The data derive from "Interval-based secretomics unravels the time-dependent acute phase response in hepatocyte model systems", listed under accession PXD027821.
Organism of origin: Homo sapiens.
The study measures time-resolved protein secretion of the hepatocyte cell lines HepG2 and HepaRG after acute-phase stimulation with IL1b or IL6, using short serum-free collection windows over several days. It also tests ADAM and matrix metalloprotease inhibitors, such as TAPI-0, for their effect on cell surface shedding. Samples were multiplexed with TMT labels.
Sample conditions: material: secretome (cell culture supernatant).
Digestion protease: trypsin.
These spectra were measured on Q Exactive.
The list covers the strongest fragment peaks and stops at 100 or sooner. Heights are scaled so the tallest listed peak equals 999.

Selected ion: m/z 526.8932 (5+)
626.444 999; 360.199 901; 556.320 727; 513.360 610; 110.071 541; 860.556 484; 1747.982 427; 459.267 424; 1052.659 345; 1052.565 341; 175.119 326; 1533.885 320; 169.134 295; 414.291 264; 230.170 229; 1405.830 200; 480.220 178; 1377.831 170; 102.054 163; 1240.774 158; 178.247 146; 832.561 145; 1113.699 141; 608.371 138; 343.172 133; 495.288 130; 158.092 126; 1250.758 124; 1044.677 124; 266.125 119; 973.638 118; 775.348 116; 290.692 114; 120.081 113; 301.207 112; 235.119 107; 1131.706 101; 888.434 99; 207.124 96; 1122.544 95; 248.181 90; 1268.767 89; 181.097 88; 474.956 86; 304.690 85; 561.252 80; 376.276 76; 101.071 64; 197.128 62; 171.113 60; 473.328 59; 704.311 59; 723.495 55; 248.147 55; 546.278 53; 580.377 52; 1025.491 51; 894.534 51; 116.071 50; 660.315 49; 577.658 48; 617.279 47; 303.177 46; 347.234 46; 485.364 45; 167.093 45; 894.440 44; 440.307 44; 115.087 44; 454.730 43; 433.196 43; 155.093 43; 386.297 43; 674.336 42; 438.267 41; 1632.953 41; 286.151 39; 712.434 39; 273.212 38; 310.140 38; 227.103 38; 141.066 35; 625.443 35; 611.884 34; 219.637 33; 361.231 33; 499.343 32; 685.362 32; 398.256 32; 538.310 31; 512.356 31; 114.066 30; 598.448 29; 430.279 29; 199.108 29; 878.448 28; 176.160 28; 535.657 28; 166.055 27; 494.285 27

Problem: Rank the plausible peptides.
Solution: [TMT6plex]-ALVLPHIASHHQVDPTEPVGGAR (high)

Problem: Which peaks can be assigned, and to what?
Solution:
  101.071 Q immonium
  102.054 E immonium
  110.071 H immonium
  158.092 y1-NH3
  169.134 int. PV-CO
  171.113 int. PT-CO
  175.119 y1
  181.097 int. PT-H2O
  197.128 int. PV
  199.108 int. PT
  207.124 int. PH-CO
  227.103 int. EP
  230.170 tag ion
  235.119 int. PH
  266.125 int. HQ
  273.212 a1
  286.151 y3-NH3
  301.207 b1
  303.177 y3
  343.172 y4-NH3
  360.199 y4
  386.297 a2
  414.291 b2
  433.196 int. ASHH
  459.267 y5
  480.220 int. HQVD
  485.364 a3
  513.360 b3
  556.320 y6
  598.448 a4
  626.444 b4
  685.362 y7
  723.495 b5
  832.561 a6
  860.556 b6
  973.638 b7
  1044.677 b8
  1113.699 b9-H2O
  1131.706 b9
  1240.774 a10
  1250.758 b10-H2O
  1268.767 b10
  1377.831 a11
  1405.830 b11
  1533.885 b12
  1632.953 b13
  1747.982 b14

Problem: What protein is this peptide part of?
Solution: Retrotransposon-derived protein PEG10 (PEG10, Q86TG7), residues 256 to 278.

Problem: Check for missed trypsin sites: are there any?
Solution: There are none.